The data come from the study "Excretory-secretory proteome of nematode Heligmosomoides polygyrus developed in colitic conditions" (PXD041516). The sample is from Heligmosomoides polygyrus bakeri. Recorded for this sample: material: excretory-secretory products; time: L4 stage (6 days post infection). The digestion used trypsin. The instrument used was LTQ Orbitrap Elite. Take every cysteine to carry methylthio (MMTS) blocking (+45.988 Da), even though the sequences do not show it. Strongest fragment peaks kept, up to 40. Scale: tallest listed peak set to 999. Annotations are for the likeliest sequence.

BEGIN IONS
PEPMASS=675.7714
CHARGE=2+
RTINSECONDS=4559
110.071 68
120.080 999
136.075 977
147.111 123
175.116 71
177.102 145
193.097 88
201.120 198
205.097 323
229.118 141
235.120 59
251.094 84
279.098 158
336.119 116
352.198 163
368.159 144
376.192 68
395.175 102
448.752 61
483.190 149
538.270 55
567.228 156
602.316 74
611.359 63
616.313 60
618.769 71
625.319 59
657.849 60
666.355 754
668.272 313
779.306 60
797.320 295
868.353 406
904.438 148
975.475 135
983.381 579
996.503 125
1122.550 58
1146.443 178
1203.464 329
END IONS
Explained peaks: {"147.11": "y1+", "395.18": "y3+", "567.23": "y5+", "668.27": "y6+", "797.32": "y7+", "868.35": "y8+", "983.38": "y9+", "1146.44": "y10+", "1203.46": "y11+", "205.10": "b2+", "368.16": "b3+", "483.19": "b4+", "779.31": "y7-H2O+", "177.10": "a2+", "279.10": "internal YD", "336.12": "internal GYD", "120.08": "imm. F", "136.08": "imm. Y"}
Putative peptide: FGYDAETGDCVK
Confidence: 0.99
Could also be: none
Modifications: only the fixed ones | Elemental formula: C57H83N13O21S2 | Calculated monoisotopic mass: 1349.5268 Da | Precursor mass error: +1.1 ppm | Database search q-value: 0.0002 | Protein match: Kunitz/Bovine pancreatic trypsin inhibitor domain protein (HPBE_LOCUS19742, A0A3P8CDK5) | Location: 99-110 | Taxon: Heligmosomoides polygyrus | Precursor neutral mass: 1349.528 Da